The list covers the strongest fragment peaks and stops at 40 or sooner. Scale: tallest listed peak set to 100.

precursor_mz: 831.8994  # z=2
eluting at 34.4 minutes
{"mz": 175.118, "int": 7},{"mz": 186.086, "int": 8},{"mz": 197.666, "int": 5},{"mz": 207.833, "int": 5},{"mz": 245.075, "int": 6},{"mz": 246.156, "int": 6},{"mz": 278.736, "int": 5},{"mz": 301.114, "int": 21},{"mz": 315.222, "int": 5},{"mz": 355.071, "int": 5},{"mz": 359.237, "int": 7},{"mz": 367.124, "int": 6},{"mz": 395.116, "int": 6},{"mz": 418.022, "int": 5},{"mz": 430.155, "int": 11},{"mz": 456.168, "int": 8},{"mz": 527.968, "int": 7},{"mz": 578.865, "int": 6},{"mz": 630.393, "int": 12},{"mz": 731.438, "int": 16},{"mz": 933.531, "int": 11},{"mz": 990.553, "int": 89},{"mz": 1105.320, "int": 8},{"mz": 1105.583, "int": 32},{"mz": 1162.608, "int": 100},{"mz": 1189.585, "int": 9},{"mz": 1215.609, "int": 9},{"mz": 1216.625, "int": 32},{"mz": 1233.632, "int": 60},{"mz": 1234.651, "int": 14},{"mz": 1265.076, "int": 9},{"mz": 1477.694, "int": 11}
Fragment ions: 175.118 [y1 +R], 246.156 [y2 +A], 359.237 [y3 +L], 630.393 [y6 +ATV], 731.438 [y7 +T], 933.531 [y9 +TT], 990.553 [y10 +G], 1105.583 [y11 +D], 1162.608 [y12 +G], 1233.632 [y13 +A], 1477.694 [y15 +DE], 186.086 [b2 +AN], 301.114 [b3 +D], 430.155 [b4 +E], 1215.609 [y13-H2O], 1216.625 [y13-NH3], 245.075 [DE internal]
Leading candidate: ANDEAGDGTTTATVLAR, probability 0.99
Formula: C66H111N21O29
Theoretical neutral mass: 1661.7857 Da
Cleavages seen: 12 of 16
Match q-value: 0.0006
Observed mass: 1661.784 Da
Stretches of unproven order: A1-N2, A12-V14

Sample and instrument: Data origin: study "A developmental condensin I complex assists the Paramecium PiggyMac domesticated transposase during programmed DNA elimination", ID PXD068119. Source organism: Paramecium tetraurelia. The enzyme used for digestion was trypsin. Measurements were performed with timsTOF Pro 2 as the instrument.